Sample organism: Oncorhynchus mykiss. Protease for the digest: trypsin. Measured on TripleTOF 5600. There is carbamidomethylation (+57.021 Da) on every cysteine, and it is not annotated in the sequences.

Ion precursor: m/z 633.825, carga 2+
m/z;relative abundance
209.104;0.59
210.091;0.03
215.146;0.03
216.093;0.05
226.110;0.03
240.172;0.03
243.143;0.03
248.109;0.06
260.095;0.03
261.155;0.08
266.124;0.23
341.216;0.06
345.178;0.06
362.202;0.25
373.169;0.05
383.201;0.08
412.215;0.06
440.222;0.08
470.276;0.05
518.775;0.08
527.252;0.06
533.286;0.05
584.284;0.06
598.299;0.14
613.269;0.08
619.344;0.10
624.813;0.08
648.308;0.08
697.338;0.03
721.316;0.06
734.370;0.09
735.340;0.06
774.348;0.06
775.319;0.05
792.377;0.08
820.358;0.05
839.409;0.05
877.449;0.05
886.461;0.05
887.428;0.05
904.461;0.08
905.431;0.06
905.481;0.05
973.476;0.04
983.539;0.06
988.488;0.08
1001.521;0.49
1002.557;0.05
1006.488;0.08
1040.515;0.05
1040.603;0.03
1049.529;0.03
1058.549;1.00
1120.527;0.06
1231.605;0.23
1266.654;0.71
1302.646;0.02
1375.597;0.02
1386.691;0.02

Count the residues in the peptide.
Residues: 13.

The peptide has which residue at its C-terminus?
That is lysine (K).

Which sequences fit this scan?
AHGPGLDSGITNK (prob. 0.99)

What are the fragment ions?
m/z 209.104: b2
m/z 243.143: y2-H2O
m/z 261.155: y2
m/z 266.124: b3
m/z 345.178: y3-NH3
m/z 362.202: y3
m/z 373.169: internal GLDS
m/z 533.286: b6
m/z 598.299: y12²⁺
m/z 619.344: y6
m/z 624.813: precursor-H2O²⁺
m/z 648.308: b7
m/z 734.370: y7
m/z 735.340: b8
m/z 774.348: b9-H2O
m/z 792.377: b9
m/z 877.449: a10
m/z 886.461: y9-H2O
m/z 887.428: b10-H2O
m/z 904.461: y9
m/z 905.431: b10
m/z 988.488: b11-H2O
m/z 1001.521: y10
m/z 1006.488: b11
m/z 1058.549: y11
m/z 1120.527: b12

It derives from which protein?
Filamin A (flna, A0A8C7P4Z3), residues 1291 to 1303 (other genes whose proteins hold it: 1).

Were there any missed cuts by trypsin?
It has none.

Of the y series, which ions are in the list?
y2, y3, y6, y7, y9, y10, y11 and y12.

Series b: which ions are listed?
b2, b3, b6, b7, b8, b9, b10, b11 and b12.